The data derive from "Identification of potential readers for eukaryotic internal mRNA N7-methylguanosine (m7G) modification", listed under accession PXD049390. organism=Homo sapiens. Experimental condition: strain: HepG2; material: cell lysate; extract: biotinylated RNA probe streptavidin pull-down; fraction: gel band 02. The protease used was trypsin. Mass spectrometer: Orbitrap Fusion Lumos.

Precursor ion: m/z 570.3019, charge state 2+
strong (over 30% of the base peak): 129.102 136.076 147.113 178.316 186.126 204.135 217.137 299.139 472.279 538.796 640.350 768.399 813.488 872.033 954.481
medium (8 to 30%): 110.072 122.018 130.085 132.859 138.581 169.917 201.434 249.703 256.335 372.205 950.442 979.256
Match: GKWQDAHLGK
Chance of being right: 0.99
Modified residues: none | Elemental formula: C51H78N16O14 | Source protein: DNA-directed RNA polymerase I subunit RPA1 (POLR1A, O95602) | Location: 844-853 | Protein's organism: Homo sapiens | Neutral mass: 1138.589 Da
What each peak is: 110.072 is imm H, 129.102 is y1-H2O, 130.085 is y1-NH3, 147.113 is y1, 186.126 is b2, 204.135 is y2, 299.139 is b5-H2O++, 372.205 is b3, 640.350 is y6, 768.399 is y7, 954.481 is y8